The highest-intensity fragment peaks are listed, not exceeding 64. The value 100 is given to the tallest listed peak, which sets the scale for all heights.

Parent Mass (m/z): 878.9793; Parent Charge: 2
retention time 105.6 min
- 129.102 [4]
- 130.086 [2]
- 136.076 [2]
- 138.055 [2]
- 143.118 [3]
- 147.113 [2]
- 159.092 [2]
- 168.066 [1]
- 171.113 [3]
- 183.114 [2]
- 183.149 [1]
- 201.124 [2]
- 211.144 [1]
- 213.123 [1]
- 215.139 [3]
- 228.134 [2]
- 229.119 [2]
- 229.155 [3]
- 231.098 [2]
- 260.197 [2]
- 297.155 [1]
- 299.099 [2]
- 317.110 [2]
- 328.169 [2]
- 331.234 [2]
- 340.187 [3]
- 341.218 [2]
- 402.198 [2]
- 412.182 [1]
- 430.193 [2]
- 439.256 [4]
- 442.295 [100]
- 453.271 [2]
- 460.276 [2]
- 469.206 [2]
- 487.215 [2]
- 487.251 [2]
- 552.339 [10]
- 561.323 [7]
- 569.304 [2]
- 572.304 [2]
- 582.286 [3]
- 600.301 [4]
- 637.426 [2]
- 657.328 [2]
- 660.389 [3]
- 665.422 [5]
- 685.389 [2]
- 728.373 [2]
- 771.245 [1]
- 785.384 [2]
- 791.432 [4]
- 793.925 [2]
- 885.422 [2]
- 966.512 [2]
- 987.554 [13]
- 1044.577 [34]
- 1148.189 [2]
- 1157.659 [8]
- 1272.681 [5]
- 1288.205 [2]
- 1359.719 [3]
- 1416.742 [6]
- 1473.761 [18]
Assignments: y1 +K = 147.11, y2 +L = 260.20, y3 +A = 331.23, y4 +E = 460.28, y5 +T = 561.32, y6 +V = 660.39, y7 +M = 791.43, y9 +PV = 987.55, y10 +G = 1044.58, y11 +L = 1157.66, y12 +D = 1272.68, y13 +S = 1359.72, y14 +G = 1416.74, y15 +G = 1473.76, y16^2 +I = 793.93, b2 +IG = 171.11, b4 +IG = 341.22, b7 +GSD = 600.30, y1-18 = 129.10, y1-17 = 130.09, y15-18^2 = 728.37, b7-18 = 582.29, a2 = 143.12, a7 = 572.30, internal VT-18 = 183.11, internal VT = 201.12, internal GIG = 228.13, internal DL = 229.12, internal TE = 231.10, internal GGSD = 317.11, internal PVM = 328.17, internal PVMVTE = 657.33
Leading candidate: IGIGGSDLGPVMVTEALK
ID confidence: almost certain
Modifications: none; Formula: C77H133N19O25S; Calculated mass: 1755.9441 Da; Explained intensity: 47%; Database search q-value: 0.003; Measured neutral mass: 1755.944 Da; Cleavage: one end was not made by the enzyme; Order not fixed by the main ion series: I1-G2, P10-V11

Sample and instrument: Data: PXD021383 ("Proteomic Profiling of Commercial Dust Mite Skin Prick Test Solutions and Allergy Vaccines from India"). Experimental condition: extract: tryptic digest. Digestion protease: trypsin. Data acquired on Q Exactive.